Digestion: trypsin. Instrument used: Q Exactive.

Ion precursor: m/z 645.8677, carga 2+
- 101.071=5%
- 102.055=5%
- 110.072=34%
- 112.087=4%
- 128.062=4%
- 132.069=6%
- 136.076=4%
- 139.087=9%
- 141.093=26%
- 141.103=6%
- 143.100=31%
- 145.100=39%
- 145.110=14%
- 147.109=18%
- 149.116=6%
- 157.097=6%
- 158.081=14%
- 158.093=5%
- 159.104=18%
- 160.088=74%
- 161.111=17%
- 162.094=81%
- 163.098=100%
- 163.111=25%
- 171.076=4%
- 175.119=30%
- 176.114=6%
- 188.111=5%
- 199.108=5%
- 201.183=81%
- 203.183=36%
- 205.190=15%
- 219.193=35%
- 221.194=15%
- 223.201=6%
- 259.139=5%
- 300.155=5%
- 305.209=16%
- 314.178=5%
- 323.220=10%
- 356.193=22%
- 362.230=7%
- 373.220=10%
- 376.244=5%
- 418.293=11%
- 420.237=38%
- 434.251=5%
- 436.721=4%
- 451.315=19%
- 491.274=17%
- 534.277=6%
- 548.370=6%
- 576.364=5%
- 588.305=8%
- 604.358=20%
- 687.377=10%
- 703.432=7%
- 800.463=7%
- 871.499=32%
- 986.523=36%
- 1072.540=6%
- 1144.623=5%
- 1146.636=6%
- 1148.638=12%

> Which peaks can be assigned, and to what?
y(1): 175.119
y(3): 373.220
y(5): 588.305
y(6): 687.377
y(7): 800.463
y(8): 871.499
b(1): 420.237
b(2): 491.274
b(3): 604.358
b(4): 703.432
y(1)-NH3: 158.093
y(2)-NH3: 259.139
y(3)-NH3: 356.193
a(3): 576.364
imm(Q): 101.071
imm(R-NH3): 112.087

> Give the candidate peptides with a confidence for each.
1. (itraq8)-DALVSQPTR (prob. 99%)

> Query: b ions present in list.
b1, b2, b3 and b4.

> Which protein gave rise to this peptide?
Collagen alpha-1(XIV) chain (COL14A1, Q05707), residues 1267 to 1275.